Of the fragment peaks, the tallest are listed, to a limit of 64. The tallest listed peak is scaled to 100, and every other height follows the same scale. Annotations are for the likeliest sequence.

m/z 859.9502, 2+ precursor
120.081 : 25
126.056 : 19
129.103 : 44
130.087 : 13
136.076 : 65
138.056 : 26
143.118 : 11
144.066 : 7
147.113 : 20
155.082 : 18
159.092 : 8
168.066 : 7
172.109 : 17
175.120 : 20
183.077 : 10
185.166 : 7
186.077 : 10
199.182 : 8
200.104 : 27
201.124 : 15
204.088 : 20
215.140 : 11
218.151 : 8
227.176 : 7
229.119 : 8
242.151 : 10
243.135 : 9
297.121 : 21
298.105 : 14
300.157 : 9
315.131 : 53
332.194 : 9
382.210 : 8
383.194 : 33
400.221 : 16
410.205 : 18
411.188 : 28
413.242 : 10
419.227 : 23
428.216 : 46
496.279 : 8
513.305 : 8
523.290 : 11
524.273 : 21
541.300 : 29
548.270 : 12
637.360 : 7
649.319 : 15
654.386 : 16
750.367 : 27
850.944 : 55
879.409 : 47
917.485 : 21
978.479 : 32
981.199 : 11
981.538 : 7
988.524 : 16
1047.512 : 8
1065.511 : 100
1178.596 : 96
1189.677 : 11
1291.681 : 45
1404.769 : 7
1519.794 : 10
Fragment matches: y1 +K (147.11), y2 +A (218.15), y3 +N (332.19), y4 +S (419.23), y5 +E (548.27), y6 +T (649.32), y7 +T (750.37), y8 +E (879.41), y9 +V (978.48), y10 +S (1065.51), y11 +L (1178.60), y12 +I (1291.68), y13 +I (1404.77), y14 +D (1519.79), b2 +QA (200.10), b3 +D (315.13), b4 +I (428.22), b5 +I (541.30), b6 +L (654.39), y1-H2O (129.10), y1-NH3 (130.09), y2-NH3 (201.12), b2-NH3 (183.08), b3-H2O (297.12), b3-NH3 (298.11), b4-H2O (410.21), b4-NH3 (411.19), b5-H2O (523.29), b5-NH3 (524.27), b6-NH3 (637.36), a2 (172.11), a4 (400.22), a5 (513.31), prec-H2O²⁺ (850.94), int(II-CO) (199.18), int(II) (227.18), int(DI) (229.12), int(ADI) (300.16), int(ADII) (413.24)
Proposed sequence: QADIILSVETTESNAK
ID confidence: 0.99
PTMs: none; Elemental formula: C72H123N19O29; Error: +7.2 ppm; Matched intensity: 71%; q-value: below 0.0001; Neutral mass: 1717.886 Da

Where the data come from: Material from Bombyx mori was analysed. Sample conditions: extract: HILIC glycopeptide enrichment, trypsin in-solution digest. The sample was digested using trypsin. These are HCD spectra acquired on Q Exactive HF.